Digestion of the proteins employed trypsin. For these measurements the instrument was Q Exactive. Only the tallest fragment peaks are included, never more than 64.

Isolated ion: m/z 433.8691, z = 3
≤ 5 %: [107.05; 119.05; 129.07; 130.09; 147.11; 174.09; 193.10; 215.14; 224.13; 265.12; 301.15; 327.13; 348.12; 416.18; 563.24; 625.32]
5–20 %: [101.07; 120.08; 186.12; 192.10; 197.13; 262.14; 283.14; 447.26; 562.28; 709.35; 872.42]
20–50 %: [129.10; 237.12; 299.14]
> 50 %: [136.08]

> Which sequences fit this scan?
TYYYFDGKDK
Chance of being right: 99%
Close rivals: none close

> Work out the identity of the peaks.
120.08: imm(F)
129.10: y1-H2O+
130.09: y1-NH3+
136.08: imm(Y)
147.11: y1+
186.12: internal GK
224.13: y4++
237.12: a2+
262.14: y2+
265.12: b2+
299.14: internal YY-CO
301.15: internal DGK
327.13: internal YY
416.18: internal DGKD
447.26: y4+
562.28: y5+
709.35: y6+
872.42: y7+

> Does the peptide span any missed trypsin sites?
The chain stayed uncut after K8, which makes 1.

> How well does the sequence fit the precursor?
The computed m/z is 433.8679; the error is therefore +2.7 ppm.